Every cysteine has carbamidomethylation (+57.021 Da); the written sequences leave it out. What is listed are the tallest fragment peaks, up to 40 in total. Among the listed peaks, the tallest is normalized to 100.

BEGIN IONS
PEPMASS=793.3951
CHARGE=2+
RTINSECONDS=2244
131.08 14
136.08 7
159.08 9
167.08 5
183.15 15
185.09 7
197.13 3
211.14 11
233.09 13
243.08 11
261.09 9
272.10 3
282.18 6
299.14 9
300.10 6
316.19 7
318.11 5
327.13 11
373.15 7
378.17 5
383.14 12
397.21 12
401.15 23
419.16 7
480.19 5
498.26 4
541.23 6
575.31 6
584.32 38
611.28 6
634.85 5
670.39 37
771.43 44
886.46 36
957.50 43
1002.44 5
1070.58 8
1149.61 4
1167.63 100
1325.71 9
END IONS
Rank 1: EMGTPLADTPTRPVT [almost certain, 99%]
Mods: none; Formula: C67H112N18O24S; Calculated monoisotopic mass: 1584.7818 Da; Precursor mass error: -3.9 ppm; Matched intensity: 85%; Backbone bonds with an ion: 9 of 14; Protein match: Dihydropyrimidinase-related protein 5 (DPYSL5, Q9BPU6); Precursor neutral mass: 1584.776 Da
Annotated peaks:
- y3, 316.19
- y6, 670.39
- y7, 771.43
- y8, 886.46
- y9, 957.50
- y10, 1070.58
- y11, 1167.63
- y11(2+), 584.32
- y12(2+), 634.85
- y13, 1325.71
- b2, 261.09
- b3, 318.11
- b4, 419.16
- y11-H2O(2+), 575.31
- b2-H2O, 243.08
- b3-H2O, 300.10
- b4-H2O, 401.15
- b6-H2O, 611.28
- a2, 233.09
- int. GT-CO, 131.08
- int. GT, 159.08
- int. PL-CO, 183.15
- int. PV, 197.13
- int. PL, 211.14
- int. PLA, 282.18
- int. PLAD, 397.21

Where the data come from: Sample organism: Homo sapiens. Dissociation method: HCD.